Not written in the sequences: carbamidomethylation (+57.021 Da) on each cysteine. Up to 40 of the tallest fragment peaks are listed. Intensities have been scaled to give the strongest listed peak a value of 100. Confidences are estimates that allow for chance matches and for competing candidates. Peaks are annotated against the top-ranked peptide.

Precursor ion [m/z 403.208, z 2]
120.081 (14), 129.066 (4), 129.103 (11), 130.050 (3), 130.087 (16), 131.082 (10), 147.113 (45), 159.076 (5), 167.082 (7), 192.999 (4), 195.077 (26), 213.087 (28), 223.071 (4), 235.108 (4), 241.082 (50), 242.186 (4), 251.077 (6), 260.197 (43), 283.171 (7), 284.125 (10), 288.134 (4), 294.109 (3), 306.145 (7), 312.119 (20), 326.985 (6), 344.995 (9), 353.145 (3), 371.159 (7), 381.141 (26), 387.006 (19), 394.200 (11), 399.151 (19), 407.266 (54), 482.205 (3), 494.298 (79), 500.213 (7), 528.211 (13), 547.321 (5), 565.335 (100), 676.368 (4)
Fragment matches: 147.113 [y1 +K] | 260.197 [y2 +L] | 407.266 [y3 +F] | 494.298 [y4 +S] | 565.335 [y5 +A] | 283.171 [y5 2+] | 241.082 [b2 +(pyro)-QE] | 312.119 [b3 +A] | 399.151 [b4 +S] | 129.103 [y1-H2O] | 130.087 [y1-NH3] | 242.186 [y2-H2O] | 547.321 [y5-H2O] | 676.368 [y6-H2O] | 223.071 [b2-H2O] | 294.109 [b3-H2O] | 381.141 [b4-H2O] | 528.211 [b5-H2O] | 213.087 [a2] | 284.125 [a3] | 371.159 [a4] | 394.200 [precursor-H2O 2+] | 131.082 [internal AS-CO] | 159.076 [internal AS] | 235.108 [internal SF] | 288.134 [internal ASF-H2O] | 306.145 [internal ASF] | 120.081 [imm(F)]
Call: (pyro)-QEASFLK
Probability correct: 99%
Mods: cyclisation to pyroglutamate on the N-terminus | Molecular formula: C37H56N8O12 | Matched intensity: 86% | Source protein: Conserved oligomeric Golgi complex subunit 7 (COG7, P83436) | Residues: 78-84 | Species: Homo sapiens | Residues whose order the peaks leave open: Q1-E2

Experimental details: The origin of the sample is Homo sapiens. Proteins were subjected to digestion with trypsin. Fragmentation used: HCD.